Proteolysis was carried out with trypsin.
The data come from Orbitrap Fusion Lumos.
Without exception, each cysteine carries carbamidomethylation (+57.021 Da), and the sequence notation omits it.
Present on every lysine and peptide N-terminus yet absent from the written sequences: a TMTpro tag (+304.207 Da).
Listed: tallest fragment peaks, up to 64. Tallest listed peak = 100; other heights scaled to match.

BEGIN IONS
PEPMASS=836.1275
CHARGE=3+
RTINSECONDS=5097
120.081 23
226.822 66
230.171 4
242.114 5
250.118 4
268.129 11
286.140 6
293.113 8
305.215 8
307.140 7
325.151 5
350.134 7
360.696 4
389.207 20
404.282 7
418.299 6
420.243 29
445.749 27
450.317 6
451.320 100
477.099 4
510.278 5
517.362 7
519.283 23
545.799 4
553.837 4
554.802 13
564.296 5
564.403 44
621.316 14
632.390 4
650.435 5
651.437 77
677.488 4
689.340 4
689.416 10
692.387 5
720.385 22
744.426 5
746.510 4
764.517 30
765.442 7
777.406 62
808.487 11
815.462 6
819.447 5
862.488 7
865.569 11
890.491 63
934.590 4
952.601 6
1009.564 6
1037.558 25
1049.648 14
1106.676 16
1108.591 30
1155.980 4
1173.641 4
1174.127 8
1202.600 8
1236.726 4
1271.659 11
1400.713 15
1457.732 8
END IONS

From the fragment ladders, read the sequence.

Precursor: m/z 836.1275; charge: 3+; neutral mass: 2505.361 Da.

Reading from the C-terminal end, the y series starts at water plus a proton (19.018):
y1 451.320: +432.302 = K(+304.21)
y2 564.403: +113.083 = L/I
y3 651.437: +87.034 = S
y4 764.517: +113.080 = L/I
y5 865.569: +101.052 = T
y6 952.601: +87.032 = S
y7 1049.648: +97.047 = P
y8 1106.676: +57.028 = G
Beyond the last y ion, up to the whole peptide (MH+): 1399.69 = an unread stretch

The b-ion series, read from the N-terminus, with a start of 1.007 (one proton):
b1 420.243: +419.236 = perhaps D, after taking off the terminal +304.21
b3 564.296: +144.053 = a gap consistent with G + S
b4 621.316: +57.020 = G
b5 720.385: +99.069 = V
b6 777.406: +57.021 = G
b7 890.491: +113.085 = L/I
b8 1037.558: +147.067 = F
b9 1108.591: +71.033 = A
b10 1271.659: +163.068 = Y
b11 1400.713: +129.054 = E
b12 1457.732: +57.019 = G

Putting the steps together: <gap 419.236><gap 144.053>GVGLFAYEGPSTLSLK. This is not a full sequence. Leu and Ile weigh the same, so both are written L.

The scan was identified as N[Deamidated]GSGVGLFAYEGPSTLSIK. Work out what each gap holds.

Gap 419.236 -> [TMTpro]-N[Deamidated] (419.234)
Gap 144.053 -> GS (144.053)
Its calculated mass is 2505.361 Da, and the precursor gives 2505.361.

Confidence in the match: 99%
Annotation: 120.081 F immonium, 242.114 int GPS, 268.129 int PST-H2O, 286.140 int PST, 293.113 int YE, 305.215 cleaved tag, 350.134 int YEG, 420.243 b1, 451.320 y1, 553.837 y8++, 564.296 b3, 564.403 y2, 621.316 b4, 651.437 y3, 692.387 a5, 720.385 b5, 746.510 y4-H2O, 764.517 y4, 777.406 b6, 865.569 y5, 890.491 b7, 934.590 y6-H2O, 952.601 y6, 1009.564 a8, 1037.558 b8, 1049.648 y7, 1106.676 y8, 1108.591 b9, 1271.659 b10, 1400.713 b11, 1457.732 b12